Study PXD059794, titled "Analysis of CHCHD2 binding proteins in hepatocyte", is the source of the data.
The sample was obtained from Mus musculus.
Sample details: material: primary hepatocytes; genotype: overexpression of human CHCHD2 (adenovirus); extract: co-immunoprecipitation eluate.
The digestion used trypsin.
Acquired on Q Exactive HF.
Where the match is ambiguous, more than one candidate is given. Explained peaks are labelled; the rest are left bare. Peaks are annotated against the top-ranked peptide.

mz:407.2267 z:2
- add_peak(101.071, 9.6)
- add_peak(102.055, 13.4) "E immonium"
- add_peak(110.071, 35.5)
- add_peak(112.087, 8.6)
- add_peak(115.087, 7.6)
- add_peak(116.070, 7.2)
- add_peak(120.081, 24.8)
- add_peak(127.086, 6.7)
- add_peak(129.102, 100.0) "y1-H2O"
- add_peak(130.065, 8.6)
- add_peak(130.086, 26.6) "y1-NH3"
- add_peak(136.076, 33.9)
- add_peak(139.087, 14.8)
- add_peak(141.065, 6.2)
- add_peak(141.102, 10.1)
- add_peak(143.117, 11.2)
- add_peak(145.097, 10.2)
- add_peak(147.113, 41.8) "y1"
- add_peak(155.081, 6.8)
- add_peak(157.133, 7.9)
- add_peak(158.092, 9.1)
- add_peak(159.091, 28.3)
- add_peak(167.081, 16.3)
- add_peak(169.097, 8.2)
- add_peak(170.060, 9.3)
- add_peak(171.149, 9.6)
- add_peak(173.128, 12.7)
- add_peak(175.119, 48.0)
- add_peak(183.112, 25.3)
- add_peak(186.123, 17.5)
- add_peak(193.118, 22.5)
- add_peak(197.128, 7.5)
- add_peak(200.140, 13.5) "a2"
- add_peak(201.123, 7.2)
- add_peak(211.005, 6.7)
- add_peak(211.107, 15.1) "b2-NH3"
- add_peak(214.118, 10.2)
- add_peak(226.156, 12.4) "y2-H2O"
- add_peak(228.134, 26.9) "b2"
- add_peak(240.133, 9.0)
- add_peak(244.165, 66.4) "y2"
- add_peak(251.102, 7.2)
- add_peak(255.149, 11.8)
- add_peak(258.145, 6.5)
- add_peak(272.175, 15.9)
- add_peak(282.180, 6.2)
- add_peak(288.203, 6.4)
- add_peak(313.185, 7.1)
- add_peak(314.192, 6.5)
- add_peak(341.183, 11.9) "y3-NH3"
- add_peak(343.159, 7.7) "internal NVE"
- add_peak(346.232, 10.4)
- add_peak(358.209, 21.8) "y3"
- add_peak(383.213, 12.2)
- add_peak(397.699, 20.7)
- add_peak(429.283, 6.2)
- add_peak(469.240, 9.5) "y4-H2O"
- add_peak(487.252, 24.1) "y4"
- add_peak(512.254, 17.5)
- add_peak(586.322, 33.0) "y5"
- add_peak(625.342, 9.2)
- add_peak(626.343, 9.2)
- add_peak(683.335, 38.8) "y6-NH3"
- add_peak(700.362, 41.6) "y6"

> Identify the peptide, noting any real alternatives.
LNVENPK
Reliability: 99%

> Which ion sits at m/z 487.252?
m/z 487.252 corresponds to y4, i.e. the last 4 residues (ENPK), charge 1+.

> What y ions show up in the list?
y1, y2, y3, y4, y5 and y6.

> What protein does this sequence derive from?
Beta-galactosidase (lacZ, P00722, Escherichia coli), residues 294 to 300.

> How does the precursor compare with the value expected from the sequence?
Error in ppm: -0.5 (calculated m/z 407.2269).